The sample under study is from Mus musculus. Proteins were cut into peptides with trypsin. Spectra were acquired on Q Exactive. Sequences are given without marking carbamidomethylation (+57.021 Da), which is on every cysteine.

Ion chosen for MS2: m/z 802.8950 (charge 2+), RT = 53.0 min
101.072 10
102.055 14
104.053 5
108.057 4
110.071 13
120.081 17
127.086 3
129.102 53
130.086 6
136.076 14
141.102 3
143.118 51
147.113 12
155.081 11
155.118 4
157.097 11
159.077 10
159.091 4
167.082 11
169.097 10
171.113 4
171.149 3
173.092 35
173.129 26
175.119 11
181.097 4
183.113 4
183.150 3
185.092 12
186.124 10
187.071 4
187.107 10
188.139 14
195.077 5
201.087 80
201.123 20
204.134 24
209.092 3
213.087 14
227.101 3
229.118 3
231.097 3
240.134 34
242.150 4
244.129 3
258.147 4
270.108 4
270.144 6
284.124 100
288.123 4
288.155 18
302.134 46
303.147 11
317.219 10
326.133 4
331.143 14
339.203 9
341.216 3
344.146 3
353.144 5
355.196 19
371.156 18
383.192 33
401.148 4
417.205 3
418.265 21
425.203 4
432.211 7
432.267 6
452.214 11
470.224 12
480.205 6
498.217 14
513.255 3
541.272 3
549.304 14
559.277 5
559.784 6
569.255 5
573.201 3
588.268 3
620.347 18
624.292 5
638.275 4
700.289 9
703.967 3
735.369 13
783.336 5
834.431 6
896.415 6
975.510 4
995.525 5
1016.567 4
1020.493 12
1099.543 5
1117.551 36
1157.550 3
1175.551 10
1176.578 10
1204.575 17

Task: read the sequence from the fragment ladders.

The uncharged mass of the precursor at m/z 802.8950 (2+) is 1603.775 Da.

Reading the y ions from the C-terminus, with water plus a proton (19.018) as the start:
y1 147.113: +128.095 = K
y2 204.134: +57.021 = G
y3 317.219: +113.085 = L/I
y4 418.265: +101.046 = T
y5 549.304: +131.039 = M
y6 620.347: +71.043 = A
y7 735.369: +115.022 = D
y8 834.431: +99.062 = V
y? 1020.493: +186.062 = a gap consistent with W, or A + D, or E + G
y? 1117.551: +97.058 = P
y? 1204.575: +87.024 = S
From the end of the y ladder to the whole peptide (MH+): 400.21 = an unassigned stretch

In the b series, reading runs from the N-terminus and begins at a proton (1.007):
b2 201.087: +200.080 = a gap consistent with A + E
b3 302.134: +101.047 = T

Given the precursor mass, the b ion at 302.134 and the y ion at 1204.575 break bonds that are 99.08 apart: V

Reading, N- to C-terminus: <gap 200.080>TVSP<gap 186.062>VDAMTLGK (unresolved stretches are given as masses). Each L may be isoleucine.

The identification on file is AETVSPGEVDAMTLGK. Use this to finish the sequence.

200.080 = AE (calculated 200.080)
186.062 = GE (calculated 186.064)
Its calculated mass is 1603.776 Da, and the precursor gives 1603.775.

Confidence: almost certain
Ion assignments:
  284.124 b3-H2O
  201.087 b2
  129.102 y1-H2O
  143.118 internal-LG-CO
  302.134 b3
  1117.551 y11
  173.092 a2
  383.192 b4-H2O
  173.129 internal-TV-CO
  204.134 y2
  418.265 y4
  201.123 internal-TV
  371.156 internal-SPGE
  288.155 internal-TVS
  620.347 y6
  1204.575 y12
  213.087 internal-ET-H2O
  102.055 imm(E)
  498.217 internal-PGEVD
  549.304 y5
  735.369 y7
  470.224 b5-H2O
  147.113 y1
  1020.493 y10
  185.092 internal-SP
  157.097 internal-SP-CO
  167.082 internal-SP-H2O
  155.081 internal-PG
  317.219 y3
  159.077 internal-GE-CO
  187.107 y2-NH3
  186.124 y2-H2O
  559.784 y11^2 M+1
  130.086 y1-NH3
  834.431 y8
  270.144 internal-TVS-H2O
  104.053 imm(M)
  569.255 internal-PGEVDA
  1099.543 y11-H2O
  624.292 b7-H2O
  559.277 y11^2
  183.113 internal-TV-H2O
  187.071 internal-GE
  171.113 internal-LG
  326.133 internal-EVD-H2O
  229.118 internal-EV
  231.097 internal-ET
  344.146 internal-EVD
  127.086 internal-PG-CO